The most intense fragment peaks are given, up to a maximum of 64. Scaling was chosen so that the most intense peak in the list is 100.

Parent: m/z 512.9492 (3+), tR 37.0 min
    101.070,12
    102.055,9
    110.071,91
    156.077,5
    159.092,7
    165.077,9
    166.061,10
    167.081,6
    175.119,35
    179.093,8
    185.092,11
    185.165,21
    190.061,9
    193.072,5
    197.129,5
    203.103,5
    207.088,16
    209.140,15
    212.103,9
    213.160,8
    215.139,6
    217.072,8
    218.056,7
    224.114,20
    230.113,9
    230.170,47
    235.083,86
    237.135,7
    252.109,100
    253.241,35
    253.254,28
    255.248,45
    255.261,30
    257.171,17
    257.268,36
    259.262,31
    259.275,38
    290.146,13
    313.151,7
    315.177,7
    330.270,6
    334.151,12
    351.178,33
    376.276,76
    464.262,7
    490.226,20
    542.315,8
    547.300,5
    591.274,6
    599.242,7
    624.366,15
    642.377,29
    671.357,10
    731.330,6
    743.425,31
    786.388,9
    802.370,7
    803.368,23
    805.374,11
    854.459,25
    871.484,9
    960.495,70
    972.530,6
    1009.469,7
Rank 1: NHVITTQTEHK(tmt) (firm)
Modifications: a TMT 6/10/11-plex tag on K11 | Molecular formula: C63[13C]4H110N19[15N]O21 | Calculated mass: 1535.8259 Da | Share of listed intensity explained: 55% | Bond coverage: 9 of 10 | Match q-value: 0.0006 | Source protein: Cysteine desulfurase (MGAL_10B085461, A0A8B6GZT3) | Position in protein: 149-159 | Precursor neutral mass: 1535.826 Da | Order not fixed by the main ion series: N1-H2
Annotation:
101.070: immonium Q
102.055: immonium E
110.071: immonium H
185.092: int. TT-H2O
185.165: int. VI-CO
197.129: int. IT-H2O
203.103: int. TT
209.140: int. HV-CO
212.103: int. TQ-H2O
213.160: int. VI
215.139: int. IT
224.114: a2
230.113: int. TQ
230.170: tag ion
235.083: b2-NH3
237.135: int. HV
252.109: b2
257.171: y2^2
334.151: b3-NH3
351.178: b3
376.276: y1
464.262: b4
547.300: b5-H2O
624.366: y3-H2O
642.377: y3
743.425: y4
854.459: y5-NH3
871.484: y5
972.530: y6

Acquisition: Sample: Mytilus galloprovincialis. Experimental condition: material: oocytes; multiplexed conditions: seawater control, DMSO 1.5 M, ethylene glycol 1.5 M, each cryoprotectant with flash freezing or monitored slow freezing; fraction: 1. Digested with trypsin. Note that the instrument was LTQ Orbitrap Elite.